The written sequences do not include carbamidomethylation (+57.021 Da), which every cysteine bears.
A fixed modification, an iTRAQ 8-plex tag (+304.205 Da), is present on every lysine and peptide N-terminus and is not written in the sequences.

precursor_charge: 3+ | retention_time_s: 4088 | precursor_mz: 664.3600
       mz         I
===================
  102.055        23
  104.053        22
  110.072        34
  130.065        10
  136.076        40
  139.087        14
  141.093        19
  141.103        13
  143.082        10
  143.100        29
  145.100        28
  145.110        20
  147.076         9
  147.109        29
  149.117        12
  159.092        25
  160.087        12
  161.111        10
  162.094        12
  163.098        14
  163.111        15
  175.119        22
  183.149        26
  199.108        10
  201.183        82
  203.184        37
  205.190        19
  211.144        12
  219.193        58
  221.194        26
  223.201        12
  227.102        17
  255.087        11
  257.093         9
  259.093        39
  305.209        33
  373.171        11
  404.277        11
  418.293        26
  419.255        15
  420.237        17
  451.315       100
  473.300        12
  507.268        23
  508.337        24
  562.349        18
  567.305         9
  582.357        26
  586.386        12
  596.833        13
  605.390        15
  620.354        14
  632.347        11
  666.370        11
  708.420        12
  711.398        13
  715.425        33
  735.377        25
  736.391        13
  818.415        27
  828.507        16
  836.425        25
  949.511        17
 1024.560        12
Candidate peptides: {"SDLDTLLSMEMK": "98%"}
Calculated mass: 1990.0576 Da
Precursor error: +0.3 ppm
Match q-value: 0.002
From protein: Engulfment and cell motility protein 2 (ELMO2, Q96JJ3)
Taxon: Homo sapiens
Observed mass: 1990.058 Da
What each peak is: y1 at 451.315, y2 at 582.357, y3 at 711.398, b2 at 507.268, b3 at 620.354, b4 at 735.377, b5 at 836.425, b6 at 949.511, b5-H2O at 818.415, Imm-E at 102.055, Imm-M at 104.053, cleaved tag at 305.209

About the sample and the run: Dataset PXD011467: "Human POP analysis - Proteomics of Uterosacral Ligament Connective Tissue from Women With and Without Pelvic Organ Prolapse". Taxon: Homo sapiens. Sample details: material: uterosacral ligament connective tissue. The digesting enzyme was trypsin. Acquisition instrument: Q Exactive.